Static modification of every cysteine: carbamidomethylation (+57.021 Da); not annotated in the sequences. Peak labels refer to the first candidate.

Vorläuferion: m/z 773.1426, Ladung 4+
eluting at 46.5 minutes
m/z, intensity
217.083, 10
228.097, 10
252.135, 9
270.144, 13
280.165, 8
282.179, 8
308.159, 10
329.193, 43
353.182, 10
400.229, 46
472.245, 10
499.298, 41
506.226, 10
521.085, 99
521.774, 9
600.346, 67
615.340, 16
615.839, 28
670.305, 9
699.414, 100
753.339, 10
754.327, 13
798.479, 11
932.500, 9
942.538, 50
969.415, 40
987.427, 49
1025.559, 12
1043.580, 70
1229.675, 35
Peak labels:
| m/z | ion |
|---|---|
| 329.193 | y3 |
| 400.229 | y4 |
| 499.298 | y5 |
| 600.346 | y6 |
| 699.414 | y7 |
| 798.479 | y8 |
| 942.538 | y10 |
| 1043.580 | y11 |
| 1229.675 | y13 |
| 615.340 | y13 2+ |
| 670.305 | b6 |
| 987.427 | b9 |
| 1025.559 | y11-H2O |
| 308.159 | b3-NH3 |
| 753.339 | b7-H2O |
| 754.327 | b7-NH3 |
| 969.415 | b9-H2O |
| 217.083 | int(SE) |
| 252.135 | int(PAT-H2O) |
| 270.144 | int(PAT) |
Leading candidate: QPVSEETSEPATTSTTTLSVTGSVVTVAGPR (strong, 90%)
PTMs: none
Chemical formula: C129H217N35O52
Precursor neutral mass: 3088.541 Da
Stretches of unproven order: Q1-E6, T7-E9, P10-L18, S19-V20, G22-S23, G29-R31

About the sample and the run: The specimen is from Caulobacter vibrioides. The sample was digested using trypsin. Instrument: Q Exactive Plus (fragmentation by HCD).